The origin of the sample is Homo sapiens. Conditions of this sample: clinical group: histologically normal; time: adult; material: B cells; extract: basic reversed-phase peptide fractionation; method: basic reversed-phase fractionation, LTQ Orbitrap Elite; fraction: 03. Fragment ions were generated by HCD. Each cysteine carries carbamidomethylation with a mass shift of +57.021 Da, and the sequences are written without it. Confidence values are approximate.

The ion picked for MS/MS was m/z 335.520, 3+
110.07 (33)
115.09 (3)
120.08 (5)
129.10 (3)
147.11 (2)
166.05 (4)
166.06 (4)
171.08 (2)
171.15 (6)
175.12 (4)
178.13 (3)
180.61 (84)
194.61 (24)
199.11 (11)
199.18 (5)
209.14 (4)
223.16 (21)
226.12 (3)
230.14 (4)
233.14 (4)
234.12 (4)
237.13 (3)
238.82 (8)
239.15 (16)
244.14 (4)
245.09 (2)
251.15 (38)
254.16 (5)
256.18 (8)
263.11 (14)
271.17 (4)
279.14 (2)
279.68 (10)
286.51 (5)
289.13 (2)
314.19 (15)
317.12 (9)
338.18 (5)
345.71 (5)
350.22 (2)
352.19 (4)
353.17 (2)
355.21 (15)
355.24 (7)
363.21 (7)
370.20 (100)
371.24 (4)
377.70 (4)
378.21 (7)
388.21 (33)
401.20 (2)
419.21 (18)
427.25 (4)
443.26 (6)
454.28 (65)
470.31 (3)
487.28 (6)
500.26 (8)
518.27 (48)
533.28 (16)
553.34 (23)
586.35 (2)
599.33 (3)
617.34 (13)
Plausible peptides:
  HLHVVRPM(+15.99) (99%)
Modified residues: oxidation on M8
Theoretical neutral mass: 1003.5386 Da
Explained intensity: 69%
Cleavages seen: 6 of 7
Protein's organism: Homo sapiens
Order not fixed by the main ion series: H1-L2
Ions assigned: 166.05: y1, 263.11: y2, 419.21: y3, 518.27: y4, 617.34: y5, 377.70: y6(2+), 251.15: b2, 388.21: b3, 194.61: b3(2+), 487.28: b4, 244.14: b4(2+), 586.35: b5, 199.11: y2-CH4SO, 245.09: y2-H2O, 355.21: y3-CH4SO, 401.20: y3-H2O, 454.28: y4-CH4SO, 500.26: y4-H2O, 553.34: y5-CH4SO, 345.71: y6-CH4SO(2+), 233.14: b2-H2O, 370.20: b3-H2O, 363.21: b6-NH3(2+), 223.16: a2, 314.19: precursor-CH4SO(3+), 209.14: int(HV-CO), 237.13: int(HV), 254.16: int(RP), 256.18: int(VR), 350.22: int(LHV), 355.24: int(VVR), 110.07: imm(H)